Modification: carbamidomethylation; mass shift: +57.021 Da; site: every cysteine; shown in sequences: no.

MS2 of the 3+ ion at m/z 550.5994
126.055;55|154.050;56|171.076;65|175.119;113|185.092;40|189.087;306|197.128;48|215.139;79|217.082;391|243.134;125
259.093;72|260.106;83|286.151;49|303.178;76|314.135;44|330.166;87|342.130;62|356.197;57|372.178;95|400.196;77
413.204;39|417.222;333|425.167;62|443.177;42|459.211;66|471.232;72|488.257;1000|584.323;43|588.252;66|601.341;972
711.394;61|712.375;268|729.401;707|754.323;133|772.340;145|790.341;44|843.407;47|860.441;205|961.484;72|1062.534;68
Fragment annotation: 175.119 = y(1) +R; 303.178 = y(2) +Q; 417.222 = y(3) +N; 488.257 = y(4) +A; 601.341 = y(5) +L; 729.401 = y(6) +Q; 860.441 = y(7) +M; 961.484 = y(8) +T; 1062.534 = y(9) +T; 217.082 = b(2) +SE; 330.166 = b(3) +I; 459.211 = b(4) +E; 588.252 = b(5) +E; 790.341 = b(7) +TT; 286.151 = y(2)-NH3; 400.196 = y(3)-NH3; 471.232 = y(4)-NH3; 712.375 = y(6)-NH3; 843.407 = y(7)-NH3; 772.340 = b(7)-H2O; 189.087 = a(2); 215.139 = internal EI-CO; 243.134 = internal EI; 259.093 = internal EE; 260.106 = internal MQ; 372.178 = internal EIE
Suggested sequence: SEIEETTMQLANQR
Confidence: 0.99
PTMs: none
Monoisotopic mass: 1648.7726 Da
Mass error: +2.3 ppm
Bonds covered: 12 of 13
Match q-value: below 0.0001
From protein: Structural maintenance of chromosomes protein (SMACR_01999, A0A8S8ZS30)

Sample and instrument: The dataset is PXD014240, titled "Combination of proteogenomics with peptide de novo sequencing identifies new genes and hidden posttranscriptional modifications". The analysed material came from Sordaria macrospora. Enzymatic digestion was performed using trypsin.